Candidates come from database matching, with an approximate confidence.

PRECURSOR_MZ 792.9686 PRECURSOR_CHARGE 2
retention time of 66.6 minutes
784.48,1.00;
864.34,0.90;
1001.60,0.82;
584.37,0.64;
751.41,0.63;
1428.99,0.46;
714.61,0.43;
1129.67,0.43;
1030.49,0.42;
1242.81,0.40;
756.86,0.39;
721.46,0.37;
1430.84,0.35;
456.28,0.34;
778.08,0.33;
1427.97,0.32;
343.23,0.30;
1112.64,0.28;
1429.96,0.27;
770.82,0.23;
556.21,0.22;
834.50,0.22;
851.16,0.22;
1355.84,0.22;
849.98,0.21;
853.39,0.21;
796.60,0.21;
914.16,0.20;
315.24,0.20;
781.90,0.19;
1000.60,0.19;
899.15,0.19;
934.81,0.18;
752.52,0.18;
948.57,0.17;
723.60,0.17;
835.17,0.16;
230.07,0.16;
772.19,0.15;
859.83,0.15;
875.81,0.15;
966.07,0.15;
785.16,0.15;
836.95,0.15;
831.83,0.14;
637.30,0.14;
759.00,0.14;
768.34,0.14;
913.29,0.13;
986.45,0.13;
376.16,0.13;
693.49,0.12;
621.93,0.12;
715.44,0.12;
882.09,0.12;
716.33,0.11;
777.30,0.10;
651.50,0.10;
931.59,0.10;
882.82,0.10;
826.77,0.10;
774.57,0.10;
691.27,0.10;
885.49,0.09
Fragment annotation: 637.30 = y3 +C(cam)TK(tmt) | 751.41 = y4 +N | 864.34 = y5 +L | 1001.60 = y6 +H | 1129.67 = y7 +Q | 1242.81 = y8 +L | 621.93 = y8++ | 343.23 = b1 +(tmt)-L | 456.28 = b2 +L | 584.37 = b3 +Q | 721.46 = b4 +H | 834.50 = b5 +L | 948.57 = b6 +N | 931.59 = b6-NH3 | 315.24 = a1 | 693.49 = a4 | 376.16 = y1 or y4++ | 752.52 = y4 M+1
Proposed peptide: (tmt)-LLQHLNC(cam)TK(tmt)
Est. probability: 0.99
Formula: C64[13C]8H123N17[15N]2O18S
Mass error: +0.2 ppm
Bonds covered: 6 of 8
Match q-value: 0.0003
From protein: Caspase-10 (CASP10, Q92851)
Location: 91-99
Taxon: Homo sapiens
Precursor neutral mass: 1583.923 Da

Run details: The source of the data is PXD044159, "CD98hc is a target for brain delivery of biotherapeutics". The sample comes from Homo sapiens. Brain capillaries lysed in DDM buffer, sonicated, reduced/alkylated, TCA-precipitated, LysC/trypsin digested, TMT 10-plex labelled, pooled, high-pH reversed-phase fractionated into 8 fractions; LC-MS2/MS3 on Orbitrap Fusion. Enzyme used for proteolysis: trypsin. Instrument = Orbitrap Fusion; fragmentation = CID. Fragment m/z values are accurate only to about 0.5.